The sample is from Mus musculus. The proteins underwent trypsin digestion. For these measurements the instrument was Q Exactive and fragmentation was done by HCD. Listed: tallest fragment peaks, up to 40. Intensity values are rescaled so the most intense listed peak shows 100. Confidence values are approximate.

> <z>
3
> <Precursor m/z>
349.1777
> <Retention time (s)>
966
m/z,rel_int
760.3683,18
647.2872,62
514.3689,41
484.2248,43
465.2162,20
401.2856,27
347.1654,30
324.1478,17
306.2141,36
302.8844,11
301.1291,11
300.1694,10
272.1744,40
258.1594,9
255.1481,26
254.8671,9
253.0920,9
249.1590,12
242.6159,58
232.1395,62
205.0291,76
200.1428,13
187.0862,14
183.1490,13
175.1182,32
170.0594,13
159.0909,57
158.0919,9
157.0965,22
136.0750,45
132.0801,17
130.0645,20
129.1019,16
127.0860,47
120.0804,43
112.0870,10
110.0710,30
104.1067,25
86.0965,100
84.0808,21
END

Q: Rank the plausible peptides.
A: VWLYHDGR - firm

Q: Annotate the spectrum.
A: 86.0965 is immonium L/I, 110.0710 is immonium H, 112.0870 is immonium R-NH3, 136.0750 is immonium Y, 158.0919 is y1-NH3, 159.0909 is immonium W, 175.1182 is y1, 232.1395 is y2, 242.6159 is y4^2, 253.0920 is HD internal, 258.1594 is a2, 272.1744 is WL-CO internal, 300.1694 is WL internal, 301.1291 is YH internal, 324.1478 is y5^2, 347.1654 is y3, 465.2162 is y7-NH3^2, 484.2248 is y4, 647.2872 is y5, 760.3683 is y6